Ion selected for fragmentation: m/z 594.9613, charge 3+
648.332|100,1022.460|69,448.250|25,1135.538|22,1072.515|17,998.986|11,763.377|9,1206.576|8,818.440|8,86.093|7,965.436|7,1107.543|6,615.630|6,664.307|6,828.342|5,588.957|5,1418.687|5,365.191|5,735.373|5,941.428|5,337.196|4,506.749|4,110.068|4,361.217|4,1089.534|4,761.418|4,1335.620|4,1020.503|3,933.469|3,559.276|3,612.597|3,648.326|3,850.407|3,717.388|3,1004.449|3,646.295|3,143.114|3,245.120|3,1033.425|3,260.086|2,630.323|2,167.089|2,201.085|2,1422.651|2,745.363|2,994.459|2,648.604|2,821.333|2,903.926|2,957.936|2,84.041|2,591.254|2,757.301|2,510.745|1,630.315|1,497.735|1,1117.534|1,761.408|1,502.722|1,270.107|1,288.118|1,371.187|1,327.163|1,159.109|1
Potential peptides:
#1 GLGHPDSVSDGIAESVSR 0.99
Calculated monoisotopic mass: 1781.8544 Da; Explained intensity: 74%; Bond coverage: 10 of 17; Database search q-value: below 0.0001; Species: Cuniculiplasma divulgatum
Peak labels:
270.107: internal-AES-H2O
288.118: internal-AES
361.217: y3
365.191: b4
448.250: y4
502.722: b11-H2O 2+
510.745: y10 2+
559.276: y5-H2O
588.957: p-H2O 3+
630.323: y6-H2O
646.295: b7-H2O
648.332: y6
664.307: b7
745.363: b8-H2O
761.418: y7
763.377: b8
818.440: y8
850.407: b9
933.469: y9
965.436: b10
994.459: a11
1004.449: b11-H2O
1020.503: y10
1022.460: b11
1107.543: a12
1117.534: b12-H2O
1135.538: b12
1206.576: b13
1335.620: b14
1418.687: y14
1422.651: b15

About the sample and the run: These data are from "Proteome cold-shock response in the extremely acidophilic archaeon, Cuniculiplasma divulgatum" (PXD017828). Origin (species): Cuniculiplasma divulgatum. Conditions of this sample: strain: S5 (JCM 30642T); material: cells; medium: modified DSMZ medium 88. Digestion: trypsin.